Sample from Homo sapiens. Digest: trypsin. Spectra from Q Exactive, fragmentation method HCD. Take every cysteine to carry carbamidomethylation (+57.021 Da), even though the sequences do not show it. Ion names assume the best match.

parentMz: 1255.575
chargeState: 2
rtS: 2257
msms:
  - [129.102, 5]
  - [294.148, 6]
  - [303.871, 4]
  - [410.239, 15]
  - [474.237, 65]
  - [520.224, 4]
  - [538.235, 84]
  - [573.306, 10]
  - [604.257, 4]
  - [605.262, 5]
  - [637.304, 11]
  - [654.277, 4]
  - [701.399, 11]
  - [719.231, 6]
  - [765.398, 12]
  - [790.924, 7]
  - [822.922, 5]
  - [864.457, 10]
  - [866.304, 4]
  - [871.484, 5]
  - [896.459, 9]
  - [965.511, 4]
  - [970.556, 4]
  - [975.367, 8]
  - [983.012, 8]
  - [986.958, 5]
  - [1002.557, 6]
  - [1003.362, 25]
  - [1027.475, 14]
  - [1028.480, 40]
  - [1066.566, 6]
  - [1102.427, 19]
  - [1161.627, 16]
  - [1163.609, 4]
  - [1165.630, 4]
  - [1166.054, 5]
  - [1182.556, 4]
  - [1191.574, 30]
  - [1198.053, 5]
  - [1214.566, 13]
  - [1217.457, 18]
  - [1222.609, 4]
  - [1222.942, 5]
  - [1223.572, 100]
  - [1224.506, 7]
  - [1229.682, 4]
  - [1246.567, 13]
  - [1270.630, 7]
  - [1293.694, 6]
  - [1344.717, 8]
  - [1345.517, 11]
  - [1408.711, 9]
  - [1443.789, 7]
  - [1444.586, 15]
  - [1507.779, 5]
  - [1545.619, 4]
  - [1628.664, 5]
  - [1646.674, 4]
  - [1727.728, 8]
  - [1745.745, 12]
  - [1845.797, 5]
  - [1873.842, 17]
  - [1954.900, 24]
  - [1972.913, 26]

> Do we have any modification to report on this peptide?
Yes, it is modified: oxidation on M19 and oxidation on M20.

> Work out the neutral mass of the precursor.
It is 2509.135 Da, since (m/z − 1.00728) × 2 gives that value.

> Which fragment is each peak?
129.102,y1-H2O
294.148,y2
474.237,y4-CH4SO
520.224,y4-H2O
538.235,y4
573.306,y5-CH4SO
637.304,y5
701.399,y6-CH4SO
719.231,b6
765.398,y6
790.924,y14-CH4SO^2
822.922,y14^2
864.457,y7
866.304,b7
896.459,y15^2
965.511,y8
975.367,a8
986.958,b17^2
1002.557,y9-CH4SO
1003.362,b8
1066.566,y9
1102.427,b9
1165.630,y10
1166.054,y20-CH4SO^2
1198.053,y20^2
1217.457,b10
1223.572,parent-CH4SO^2
1229.682,y11-CH4SO
1246.567,parent-H2O^2
1293.694,y11
1344.717,y12-CH4SO
1345.517,b11
1408.711,y12
1443.789,y13-CH4SO
1444.586,b12
1507.779,y13
1545.619,b13
1628.664,b14-H2O
1646.674,b14
1727.728,b15-H2O
1745.745,b15
1873.842,b16
1954.900,b17-H2O
1972.913,b17

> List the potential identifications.
1. DTEEEDFHVDQVTTVKVPM[+15.9949]M[+15.9949]K: 99%